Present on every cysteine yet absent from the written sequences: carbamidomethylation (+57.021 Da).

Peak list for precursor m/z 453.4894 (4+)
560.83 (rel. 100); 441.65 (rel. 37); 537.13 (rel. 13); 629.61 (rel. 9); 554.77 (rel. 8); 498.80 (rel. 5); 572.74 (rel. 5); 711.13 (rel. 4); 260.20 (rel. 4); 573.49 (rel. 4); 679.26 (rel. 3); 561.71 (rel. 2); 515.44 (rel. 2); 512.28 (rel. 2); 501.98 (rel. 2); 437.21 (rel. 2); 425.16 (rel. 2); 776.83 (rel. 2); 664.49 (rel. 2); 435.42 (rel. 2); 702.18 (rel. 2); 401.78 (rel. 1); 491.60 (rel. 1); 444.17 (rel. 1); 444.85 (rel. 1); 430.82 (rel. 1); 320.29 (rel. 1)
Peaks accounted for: y2 (260.20), y13(3+) (498.80), y9(2+) (515.44), y14(3+) (537.13), y15-H2O(3+) (554.77), y15(3+) (560.83), y10(2+) (572.74), y11(2+) (629.61), y12(2+) (679.26)
Sequence: MADHVIDNLGDKLELK
Certainty: confident, 99%
Alternatives: nothing close
Monoisotopic mass: 1809.9295 Da
Error: -0.5 ppm
Cleavages seen: 8 of 15
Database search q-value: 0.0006
Protein: Dephospho-CoA kinase (coaE, P63830)
Residues: 170-185
Taxon: Staphylococcus aureus
Order not fixed by the main ion series: N8-E14, L15-K16

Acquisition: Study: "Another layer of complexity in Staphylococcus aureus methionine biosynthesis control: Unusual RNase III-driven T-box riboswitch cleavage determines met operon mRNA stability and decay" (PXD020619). organism=Staphylococcus aureus subsp. aureus str. Newman. Sample details: strain: Newman; material: cells; medium: chemically defined medium without methionine; treatment: methionine addition after methionine deprivation; dose: 10 mM methionine. Digestion of the proteins employed trypsin. Fragments were measured at unit resolution, so match them within 0.5 m/z.